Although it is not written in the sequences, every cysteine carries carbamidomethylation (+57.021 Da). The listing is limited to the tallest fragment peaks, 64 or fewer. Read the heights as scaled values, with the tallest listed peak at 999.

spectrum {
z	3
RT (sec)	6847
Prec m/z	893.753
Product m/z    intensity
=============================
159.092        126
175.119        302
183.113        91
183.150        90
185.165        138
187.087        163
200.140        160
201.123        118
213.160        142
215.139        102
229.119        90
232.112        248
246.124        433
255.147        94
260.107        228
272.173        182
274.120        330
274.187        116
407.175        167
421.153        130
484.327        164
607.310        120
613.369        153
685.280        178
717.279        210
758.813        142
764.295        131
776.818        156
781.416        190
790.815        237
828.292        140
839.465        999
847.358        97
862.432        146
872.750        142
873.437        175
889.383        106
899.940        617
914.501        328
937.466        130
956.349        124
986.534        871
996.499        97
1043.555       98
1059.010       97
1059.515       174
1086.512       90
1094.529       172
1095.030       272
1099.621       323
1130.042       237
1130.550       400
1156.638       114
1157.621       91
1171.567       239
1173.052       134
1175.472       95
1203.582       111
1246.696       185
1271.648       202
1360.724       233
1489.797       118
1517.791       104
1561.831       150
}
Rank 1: SWM(ox)AAQDQPHENFIFPEEVLPR, carrying a sodium ion in place of a proton (+21.982 Da) at an undetermined site
ID confidence: good, 90%
Could also be: none in contention
Identified fragments:
175.119,y1 +R
272.173,y2 +P
484.327,y4 +VL
613.369,y5 +E
839.465,y7 +PE
986.534,y8 +F
1099.621,y9 +I
1246.696,y10 +F
1360.724,y11 +N
1489.797,y12 +E
862.432,y14^2+ +PH
1059.010,y17^2+ +QD(na)Q
1094.529,y18^2+ +A
1130.042,y19^2+ +A
1203.582,y20^2+ +M(ox)
274.120,b2 +SW
421.153,b3 +M(ox)
828.292,b7
956.349,b8 +Q
717.279,b12^2+
790.815,b13^2+ +F
847.358,b14^2+ +I
255.147,y2-NH3
1171.567,y20-CH4SO^2+
764.295,b7-CH4SO
246.124,a2
185.165,internal VL-CO
201.123,internal EV-CO
213.160,internal VL
229.119,internal EV
159.092,imm(W)
1059.515,y17^2+ 13C
1095.030,y18^2+ 13C
1130.550,y19^2+ 13C

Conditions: Cleaved with trypsin. MS used: Q Exactive.